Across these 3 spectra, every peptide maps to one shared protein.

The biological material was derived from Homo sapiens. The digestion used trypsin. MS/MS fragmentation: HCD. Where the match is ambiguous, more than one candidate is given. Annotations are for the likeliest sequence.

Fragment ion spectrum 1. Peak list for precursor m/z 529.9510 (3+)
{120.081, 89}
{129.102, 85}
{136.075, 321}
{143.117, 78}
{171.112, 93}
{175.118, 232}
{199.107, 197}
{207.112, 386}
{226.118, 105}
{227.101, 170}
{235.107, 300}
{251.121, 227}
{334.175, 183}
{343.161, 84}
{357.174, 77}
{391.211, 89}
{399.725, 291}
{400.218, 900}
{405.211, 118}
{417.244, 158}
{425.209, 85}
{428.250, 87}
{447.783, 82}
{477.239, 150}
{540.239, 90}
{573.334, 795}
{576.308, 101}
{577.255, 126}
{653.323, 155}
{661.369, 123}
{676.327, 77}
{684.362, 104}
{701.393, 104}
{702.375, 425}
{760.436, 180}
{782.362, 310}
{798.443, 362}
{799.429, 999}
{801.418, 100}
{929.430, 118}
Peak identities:
* 175.118 = y1 +R
* 417.244 = y3 +LE
* 573.334 = y5 +GV
* 702.375 = y6 +Q(deam)
* 799.429 = y7 +P
* 400.218 = y7^2
* 235.107 = b2 +AY
* 334.175 = b3 +V
* 405.211 = b4 +A
* 676.327 = b7 +VDG
* 684.362 = y6-H2O
* 391.211 = y7-H2O^2
* 207.112 = a2
* 143.117 = int VA-CO
* 171.112 = int VA
* 199.107 = int PQ(deam)-CO
* 227.101 = int PQ(deam)
* 343.161 = int AVDG
* 136.075 = imm Y
Likeliest peptide: AYVAVDGIPQ(deam)GVLER 95%

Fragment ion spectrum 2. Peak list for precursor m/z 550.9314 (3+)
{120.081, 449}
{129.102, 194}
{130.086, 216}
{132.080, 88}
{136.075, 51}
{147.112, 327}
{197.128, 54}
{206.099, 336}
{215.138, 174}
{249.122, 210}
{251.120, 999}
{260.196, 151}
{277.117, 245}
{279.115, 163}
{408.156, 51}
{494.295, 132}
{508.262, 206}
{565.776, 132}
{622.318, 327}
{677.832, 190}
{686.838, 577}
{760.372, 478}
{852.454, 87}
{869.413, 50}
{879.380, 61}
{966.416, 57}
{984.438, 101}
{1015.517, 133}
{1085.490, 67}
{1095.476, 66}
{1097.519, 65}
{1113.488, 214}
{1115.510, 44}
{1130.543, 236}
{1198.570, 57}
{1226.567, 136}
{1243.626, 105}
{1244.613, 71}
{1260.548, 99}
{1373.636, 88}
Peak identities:
* 147.112 = y1 +K
* 260.196 = y2 +L
* 494.295 = y4 +SF
* 852.454 = y7 +SRD
* 1015.517 = y8 +Y
* 508.262 = y8^2
* 1130.543 = y9 +D
* 565.776 = y9^2
* 1243.626 = y10 +I
* 622.318 = y10^2
* 686.838 = y11^2 +E
* 760.372 = y12^2 +F
* 279.115 = b2 +MF
* 408.156 = b3 +E
* 129.102 = y1-H2O
* 130.086 = y1-NH3
* 677.832 = y11-H2O^2
* 251.120 = a2
* 249.122 = int FE-CO
* 277.117 = int FE
* 120.081 = imm F
* 136.075 = imm Y
Likeliest peptide: MFEIDYSRDSFLK 99%

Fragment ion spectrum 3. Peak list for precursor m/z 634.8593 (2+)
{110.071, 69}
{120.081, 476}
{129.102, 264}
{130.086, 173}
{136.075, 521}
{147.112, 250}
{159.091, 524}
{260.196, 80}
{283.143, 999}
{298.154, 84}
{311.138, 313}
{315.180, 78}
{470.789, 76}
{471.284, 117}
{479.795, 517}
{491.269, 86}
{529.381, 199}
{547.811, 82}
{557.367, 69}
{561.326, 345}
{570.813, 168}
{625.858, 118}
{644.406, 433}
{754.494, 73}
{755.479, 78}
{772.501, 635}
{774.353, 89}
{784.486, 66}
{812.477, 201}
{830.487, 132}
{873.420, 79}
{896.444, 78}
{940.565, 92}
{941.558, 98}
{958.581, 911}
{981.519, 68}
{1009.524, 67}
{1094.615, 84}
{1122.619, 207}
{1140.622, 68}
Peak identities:
* 147.112 = y1 +K
* 260.196 = y2 +L
* 529.381 = y4 +RL
* 644.406 = y5 +D
* 772.501 = y6 +K
* 958.581 = y7 +W
* 479.795 = y7^2
* 561.326 = y8^2 +Y
* 311.138 = b2 +FY
* 896.444 = b6
* 1009.524 = b7 +L
* 129.102 = y1-H2O
* 130.086 = y1-NH3
* 754.494 = y6-H2O
* 755.479 = y6-NH3
* 940.565 = y7-H2O
* 941.558 = y7-NH3
* 470.789 = y7-H2O^2
* 471.284 = y7-NH3^2
* 283.143 = a2
* 625.858 = precursor-H2O^2
* 315.180 = int WK
* 120.081 = imm F
* 136.075 = imm Y
* 159.091 = imm W
Likeliest peptide: FYWKDRLLK 99%

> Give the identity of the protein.
Beta-galactosidase (GLB1, P16278).

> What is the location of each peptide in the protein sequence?
MFEIDYSRDSFLK (31-43), FYWKDRLLK (63-71), AYVAVDGIPQGVLER (443-457).

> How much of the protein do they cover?
A total of 37 of 677 residues (5%).